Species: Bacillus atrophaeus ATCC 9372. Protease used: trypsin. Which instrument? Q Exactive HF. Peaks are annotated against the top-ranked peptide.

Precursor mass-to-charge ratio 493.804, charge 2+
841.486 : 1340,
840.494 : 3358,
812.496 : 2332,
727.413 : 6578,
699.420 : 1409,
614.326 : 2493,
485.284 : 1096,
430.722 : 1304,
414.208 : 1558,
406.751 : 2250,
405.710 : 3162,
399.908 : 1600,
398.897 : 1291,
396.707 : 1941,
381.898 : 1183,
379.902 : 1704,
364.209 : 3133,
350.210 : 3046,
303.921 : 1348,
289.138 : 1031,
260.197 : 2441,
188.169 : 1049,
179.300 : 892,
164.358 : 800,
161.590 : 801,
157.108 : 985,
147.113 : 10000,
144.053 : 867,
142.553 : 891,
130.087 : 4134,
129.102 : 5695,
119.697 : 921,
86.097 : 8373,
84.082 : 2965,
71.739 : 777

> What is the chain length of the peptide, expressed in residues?
It has 8 residues.

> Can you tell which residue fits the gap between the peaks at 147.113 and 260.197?
The gap equals 113.084 and corresponds to leucine or isoleucine (L/I), which has a residue mass of 113.084.

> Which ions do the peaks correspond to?
y1 at 147.113; y2 at 260.197; b4 at 485.284; b5 at 614.326; b6 at 727.413; b6²⁺ at 364.209; b7 at 840.494; y1-H2O at 129.102; y1-NH3 at 130.087; y7-H2O²⁺ at 406.751; a6 at 699.420; a7 at 812.496; imm. K-NH3 at 84.082; imm. L/I at 86.097

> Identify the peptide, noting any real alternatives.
{"RKAEELIK": "99%"}

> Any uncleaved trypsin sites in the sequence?
2, on the C-terminal side of R1 and K2.

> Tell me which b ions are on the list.
b4, b5, b6 and b7.